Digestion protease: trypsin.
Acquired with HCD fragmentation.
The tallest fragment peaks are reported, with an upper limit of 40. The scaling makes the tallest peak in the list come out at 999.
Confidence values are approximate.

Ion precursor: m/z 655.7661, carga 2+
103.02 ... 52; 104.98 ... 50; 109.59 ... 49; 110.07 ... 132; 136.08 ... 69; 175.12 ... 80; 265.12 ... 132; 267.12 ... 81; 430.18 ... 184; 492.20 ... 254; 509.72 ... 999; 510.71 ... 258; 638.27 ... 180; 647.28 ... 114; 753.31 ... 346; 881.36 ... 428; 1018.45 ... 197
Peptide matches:
1. YEHQDMNMSR (confidence 99%)
Modifications: none; Chemical formula: C52H79N17O19S2; Theoretical neutral mass: 1309.5180 Da; Precursor mass error: -0.2 ppm; Bond coverage: 5 of 9; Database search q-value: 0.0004; Measured neutral mass: 1309.518 Da
Fragment matches:
103.02 ... 52 <?>; 104.98 ... 50 <?>; 109.59 ... 49 <?>; 110.07 ... 132 <immonium H>; 136.08 ... 69 <immonium Y>; 175.12 ... 80 <y1>; 265.12 ... 132 <a2>; 267.12 ... 81 <?>; 430.18 ... 184 <b3>; 492.20 ... 254 <?>; 509.72 ... 999 <y8^2+>; 510.71 ... 258 <?>; 638.27 ... 180 <y5>; 647.28 ... 114 <?>; 753.31 ... 346 <y6>; 881.36 ... 428 <y7>; 1018.45 ... 197 <?>